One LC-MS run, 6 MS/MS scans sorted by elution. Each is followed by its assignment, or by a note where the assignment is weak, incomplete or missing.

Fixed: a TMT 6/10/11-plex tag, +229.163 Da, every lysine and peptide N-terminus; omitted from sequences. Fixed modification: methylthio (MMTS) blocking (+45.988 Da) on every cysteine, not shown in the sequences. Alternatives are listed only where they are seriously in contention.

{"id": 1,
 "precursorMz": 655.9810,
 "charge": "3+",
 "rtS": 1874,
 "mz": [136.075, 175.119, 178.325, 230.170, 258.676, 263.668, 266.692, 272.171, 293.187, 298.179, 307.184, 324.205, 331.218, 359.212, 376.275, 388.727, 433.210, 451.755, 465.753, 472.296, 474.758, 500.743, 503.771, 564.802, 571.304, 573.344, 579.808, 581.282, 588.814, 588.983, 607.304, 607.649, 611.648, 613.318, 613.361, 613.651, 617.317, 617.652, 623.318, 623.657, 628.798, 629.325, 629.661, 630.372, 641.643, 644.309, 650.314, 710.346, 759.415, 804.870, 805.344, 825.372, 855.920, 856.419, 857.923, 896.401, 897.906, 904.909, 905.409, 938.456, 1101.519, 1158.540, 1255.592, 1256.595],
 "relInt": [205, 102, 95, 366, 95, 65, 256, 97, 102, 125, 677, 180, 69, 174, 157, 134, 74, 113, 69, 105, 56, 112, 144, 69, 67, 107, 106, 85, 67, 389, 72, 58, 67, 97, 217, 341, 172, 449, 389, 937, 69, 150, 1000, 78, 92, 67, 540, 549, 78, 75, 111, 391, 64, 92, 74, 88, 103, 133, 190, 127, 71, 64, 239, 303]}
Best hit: RASS(ph)PGYIDSPTYSR
How sure: tentative
Other possibilities: RAS(ph)SPGYIDSPTYSR, tentative
Positional isomers that this scan does not fully resolve.
Peaks accounted for, taking the likeliest candidate: 175.119 [y1] | 623.318 [y5] | 710.346 [y6] | 825.372 [y7] | 938.456 [y8] | 1101.519 [y9] | 1158.540 [y10] | 1255.592 [y11] | 433.210 [b6 2+] | 1256.595 [b9] | 628.798 [b9 2+] | 263.668 [b3-H2O 2+] | 613.361 [b4-H3PO4] | 307.184 [b4-H3PO4 2+] | 465.753 [b7-H3PO4 2+] | 579.808 [b9-H3PO4 2+] | 136.075 [immonium Y] | 230.170 [cleaved tag]

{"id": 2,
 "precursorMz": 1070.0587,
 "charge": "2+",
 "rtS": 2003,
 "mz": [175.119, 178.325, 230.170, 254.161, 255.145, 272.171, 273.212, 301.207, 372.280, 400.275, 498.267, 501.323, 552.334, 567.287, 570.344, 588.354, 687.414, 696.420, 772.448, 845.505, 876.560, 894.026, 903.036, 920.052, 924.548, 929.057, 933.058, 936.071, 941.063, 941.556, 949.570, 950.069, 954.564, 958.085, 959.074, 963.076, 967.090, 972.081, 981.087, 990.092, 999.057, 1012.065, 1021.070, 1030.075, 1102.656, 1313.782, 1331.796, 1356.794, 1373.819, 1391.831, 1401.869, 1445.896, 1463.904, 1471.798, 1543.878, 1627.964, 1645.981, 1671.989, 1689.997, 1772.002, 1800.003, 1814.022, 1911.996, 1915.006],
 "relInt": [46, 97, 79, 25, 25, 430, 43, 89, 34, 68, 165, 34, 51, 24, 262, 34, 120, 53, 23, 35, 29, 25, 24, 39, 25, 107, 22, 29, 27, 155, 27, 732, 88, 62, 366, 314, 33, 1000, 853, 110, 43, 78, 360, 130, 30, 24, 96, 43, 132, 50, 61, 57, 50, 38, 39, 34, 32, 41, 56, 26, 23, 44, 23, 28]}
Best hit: AVTS(ph)PPRVKS(ph)PEPR
How sure: confident
Peaks accounted for: 175.119 [y1] | 272.171 [y2] | 498.267 [y4] | 1471.798 [y10] | 301.207 [b1] | 400.275 [b2] | 501.323 [b3] | 254.161 [y2-H2O] | 255.145 [y2-NH3] | 567.287 [y5-H3PO4] | 924.548 [y6-H3PO4] | 1373.819 [y10-H3PO4] | 687.414 [y10-H3PO4 2+] | 570.344 [b4-H3PO4] | 1543.878 [b10-H3PO4] | 772.448 [b10-H3PO4 2+] | 273.212 [a1] | 372.280 [a2] | 1021.070 [precursor-H3PO4 2+] | 230.170 [cleaved tag]

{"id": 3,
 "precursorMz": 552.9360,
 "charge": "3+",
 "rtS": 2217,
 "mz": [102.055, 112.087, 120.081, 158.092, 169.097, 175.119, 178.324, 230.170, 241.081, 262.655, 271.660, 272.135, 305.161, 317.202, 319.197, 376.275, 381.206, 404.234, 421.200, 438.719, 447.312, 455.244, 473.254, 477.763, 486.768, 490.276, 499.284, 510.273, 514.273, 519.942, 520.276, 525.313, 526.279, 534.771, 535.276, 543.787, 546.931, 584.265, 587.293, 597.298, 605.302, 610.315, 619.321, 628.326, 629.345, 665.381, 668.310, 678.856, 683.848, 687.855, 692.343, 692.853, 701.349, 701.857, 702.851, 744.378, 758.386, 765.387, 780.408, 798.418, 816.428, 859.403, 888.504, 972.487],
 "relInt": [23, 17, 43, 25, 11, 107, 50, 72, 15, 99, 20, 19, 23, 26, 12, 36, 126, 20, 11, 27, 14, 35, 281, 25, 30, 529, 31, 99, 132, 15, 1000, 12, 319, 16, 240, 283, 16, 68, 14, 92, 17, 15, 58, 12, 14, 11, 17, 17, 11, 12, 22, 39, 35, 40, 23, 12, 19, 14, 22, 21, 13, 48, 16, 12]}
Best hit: SSS(ph)PLDRDPAFR
How sure: confident
Peaks accounted for: 175.119 [y1] | 490.276 [y4] | 605.302 [y5] | 381.206 [y6 2+] | 438.719 [y7 2+] | 543.787 [y9 2+] | 317.202 [b1] | 404.234 [b2] | 584.265 [b8 2+] | 668.310 [b10 2+] | 158.092 [y1-NH3] | 305.161 [y2-NH3] | 587.293 [y5-H2O] | 744.378 [y6-NH3] | 859.403 [y7-NH3] | 972.487 [y8-NH3] | 473.254 [b3-H3PO4] | 798.418 [b6-H3PO4] | 477.763 [b7-H3PO4 2+] | 535.276 [b8-H3PO4 2+] | 619.321 [b10-H3PO4 2+] | 692.853 [b11-H3PO4 2+] | 520.276 [precursor-H3PO4 3+] | 546.931 [precursor-H2O 3+] | 169.097 [int(PA)] | 272.135 [int(DR)] | 597.298 [int(PLDRD)] | 112.087 [immonium R-NH3] | 120.081 [immonium F] | 230.170 [cleaved tag]

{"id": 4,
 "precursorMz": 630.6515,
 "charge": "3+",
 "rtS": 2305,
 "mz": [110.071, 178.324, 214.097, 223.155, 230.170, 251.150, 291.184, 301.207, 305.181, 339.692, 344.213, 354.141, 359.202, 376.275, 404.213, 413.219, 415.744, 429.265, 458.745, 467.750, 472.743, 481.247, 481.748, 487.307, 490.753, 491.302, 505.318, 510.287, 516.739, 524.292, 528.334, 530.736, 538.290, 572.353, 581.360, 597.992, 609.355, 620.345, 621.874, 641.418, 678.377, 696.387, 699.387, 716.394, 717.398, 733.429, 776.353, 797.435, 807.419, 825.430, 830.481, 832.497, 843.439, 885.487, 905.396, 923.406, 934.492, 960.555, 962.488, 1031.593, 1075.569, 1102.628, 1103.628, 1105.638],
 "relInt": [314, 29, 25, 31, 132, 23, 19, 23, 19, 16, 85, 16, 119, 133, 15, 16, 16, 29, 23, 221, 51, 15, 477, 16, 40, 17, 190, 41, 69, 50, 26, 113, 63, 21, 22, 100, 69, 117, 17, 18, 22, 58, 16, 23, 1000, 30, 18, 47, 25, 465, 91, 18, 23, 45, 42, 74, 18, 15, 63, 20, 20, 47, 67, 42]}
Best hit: NPS(ph)VSEHLPDEK
How sure: confident
Peaks accounted for: 376.275 [y1] | 505.318 [y2] | 620.345 [y3] | 717.398 [y4] | 359.202 [y4 2+] | 830.481 [y5] | 415.744 [y5 2+] | 344.213 [b1] | 923.406 [b6] | 530.736 [b7 2+] | 487.307 [y2-H2O] | 699.387 [y4-H2O] | 510.287 [b3-H3PO4] | 609.355 [b4-H3PO4] | 696.387 [b5-H3PO4] | 776.353 [b5-H2O] | 825.430 [b6-H3PO4] | 905.396 [b6-H2O] | 962.488 [b7-H3PO4] | 481.748 [b7-H3PO4 2+] | 1075.569 [b8-H3PO4] | 538.290 [b8-H3PO4 2+] | 597.992 [precursor-H3PO4 3+] | 223.155 [int(HL-CO)] | 251.150 [int(HL)] | 354.141 [int(SEH)] | 110.071 [immonium H] | 230.170 [cleaved tag]

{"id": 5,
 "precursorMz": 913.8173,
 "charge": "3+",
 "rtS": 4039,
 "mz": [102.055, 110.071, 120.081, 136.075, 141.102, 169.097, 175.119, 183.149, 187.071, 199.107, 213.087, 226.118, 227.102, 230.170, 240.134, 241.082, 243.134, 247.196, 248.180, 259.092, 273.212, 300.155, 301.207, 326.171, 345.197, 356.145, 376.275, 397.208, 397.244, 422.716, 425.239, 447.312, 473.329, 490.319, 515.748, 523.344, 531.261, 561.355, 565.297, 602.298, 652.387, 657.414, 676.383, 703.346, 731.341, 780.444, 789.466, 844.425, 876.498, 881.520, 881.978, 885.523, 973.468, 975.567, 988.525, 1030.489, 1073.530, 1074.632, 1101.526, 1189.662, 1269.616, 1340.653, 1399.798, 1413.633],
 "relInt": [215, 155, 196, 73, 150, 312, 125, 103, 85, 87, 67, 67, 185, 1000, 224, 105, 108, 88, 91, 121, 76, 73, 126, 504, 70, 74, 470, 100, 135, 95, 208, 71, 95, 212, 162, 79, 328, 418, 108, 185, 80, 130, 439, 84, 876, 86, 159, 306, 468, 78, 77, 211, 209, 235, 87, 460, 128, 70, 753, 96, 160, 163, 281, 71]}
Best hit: DADAEIEGAPAAPLDVVSLDANK
How sure: confident
Peaks accounted for: 376.275 [y1] | 490.319 [y2] | 561.355 [y3] | 676.383 [y4] | 789.466 [y5] | 876.498 [y6] | 975.567 [y7] | 1074.632 [y8] | 1189.662 [y9] | 1399.798 [y11] | 345.197 [b1] | 531.261 [b3] | 602.298 [b4] | 731.341 [b5] | 844.425 [b6] | 973.468 [b7] | 1030.489 [b8] | 1101.526 [b9] | 1269.616 [b11] | 1340.653 [b12] | 703.346 [a5] | 1073.530 [a9] | 141.102 [int(AP-CO)] | 169.097 [int(AP)] | 187.071 [int(AD)] | 226.118 [int(GAP)] | 240.134 [int(APA)] | 243.134 [int(EI)] | 300.155 [int(IEG)] | 326.171 [int(PLD)] | 397.208 [int(APLD)] | 425.239 [int(PLDV)] | 565.297 [int(PAAPLD)] | 102.055 [immonium E] | 230.170 [cleaved tag]

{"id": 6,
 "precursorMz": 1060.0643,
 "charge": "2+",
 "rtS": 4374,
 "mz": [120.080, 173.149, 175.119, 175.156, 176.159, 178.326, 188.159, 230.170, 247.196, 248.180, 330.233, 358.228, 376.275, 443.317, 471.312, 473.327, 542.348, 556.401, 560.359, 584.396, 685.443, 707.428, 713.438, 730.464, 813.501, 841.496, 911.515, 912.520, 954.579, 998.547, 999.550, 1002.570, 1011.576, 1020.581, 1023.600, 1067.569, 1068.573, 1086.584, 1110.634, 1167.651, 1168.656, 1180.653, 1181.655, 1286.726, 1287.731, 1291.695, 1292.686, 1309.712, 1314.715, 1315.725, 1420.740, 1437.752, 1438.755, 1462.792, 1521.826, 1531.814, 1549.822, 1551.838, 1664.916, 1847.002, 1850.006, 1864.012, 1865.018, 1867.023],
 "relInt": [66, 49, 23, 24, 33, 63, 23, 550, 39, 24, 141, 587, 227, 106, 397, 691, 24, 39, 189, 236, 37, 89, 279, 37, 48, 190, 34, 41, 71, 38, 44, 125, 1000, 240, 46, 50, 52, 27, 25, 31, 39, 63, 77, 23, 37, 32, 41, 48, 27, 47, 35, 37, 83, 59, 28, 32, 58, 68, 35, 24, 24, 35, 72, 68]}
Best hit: QIIEQLS(ph)SGFFSPK
How sure: confident
Peaks accounted for: 376.275 [y1] | 473.327 [y2] | 560.359 [y3] | 707.428 [y4] | 911.515 [y6] | 998.547 [y7] | 358.228 [b1] | 471.312 [b2] | 584.396 [b3] | 713.438 [b4] | 841.496 [b5] | 954.579 [b6] | 542.348 [y3-H2O] | 1067.569 [y8-H3PO4] | 1180.653 [y9-H3PO4] | 1437.752 [y11-H3PO4] | 1023.600 [b7-H3PO4] | 1110.634 [b8-H3PO4] | 1167.651 [b9-H3PO4] | 1314.715 [b10-H3PO4] | 330.233 [a1] | 443.317 [a2] | 556.401 [a3] | 685.443 [a4] | 813.501 [a5] | 120.080 [immonium F] | 230.170 [cleaved tag] | 999.550 [y7 iso1] | 1068.573 [y8-H3PO4 iso1] | 1168.656 [b9-H3PO4 iso1] | 1181.655 [y9-H3PO4 iso1]

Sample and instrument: Organism(s): Mus musculus. Recorded for this sample: strain: C57BL/6J; material: quadriceps muscle; extract: TiO2 phosphopeptide enrichment (acetyl-lysine flow-through); sex: female; mixed groups: young, aged, aged + Corylin, pooled reference. The enzyme used for digestion was trypsin. Tandem mass spectra were obtained on Orbitrap Fusion Lumos.